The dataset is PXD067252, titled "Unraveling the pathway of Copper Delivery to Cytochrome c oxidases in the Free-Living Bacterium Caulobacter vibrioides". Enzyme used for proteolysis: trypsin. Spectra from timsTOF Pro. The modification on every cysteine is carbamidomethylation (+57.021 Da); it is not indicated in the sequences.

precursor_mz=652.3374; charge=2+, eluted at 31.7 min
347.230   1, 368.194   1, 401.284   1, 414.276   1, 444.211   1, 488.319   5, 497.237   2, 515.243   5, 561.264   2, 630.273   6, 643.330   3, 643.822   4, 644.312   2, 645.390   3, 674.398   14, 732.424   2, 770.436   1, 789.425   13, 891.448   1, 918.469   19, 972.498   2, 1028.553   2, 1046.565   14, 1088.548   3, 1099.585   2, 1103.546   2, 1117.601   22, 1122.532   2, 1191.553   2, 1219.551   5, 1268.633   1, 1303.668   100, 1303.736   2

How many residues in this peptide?
11 residues in total.

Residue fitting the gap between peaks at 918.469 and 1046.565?
Taking the difference yields 128.096, in agreement with lysine (K), residue mass 128.095.

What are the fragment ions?
401.28 = y3, 488.32 = y4, 674.40 = y5, 789.43 = y6, 918.47 = y7, 1046.57 = y8, 1117.60 = y9, 515.24 = b5, 630.27 = b6, 1028.55 = y8-H2O, 1099.59 = y9-H2O, 368.19 = b4-H2O, 497.24 = b5-H2O, 643.33 = precursor-H2O²⁺, 643.82 = precursor-NH3²⁺, 1303.67 = precursor, 444.21 = AKED internal

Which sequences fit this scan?
GEAKEDWSILR (99%)

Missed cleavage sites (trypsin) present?
1; cleavage was missed after K4.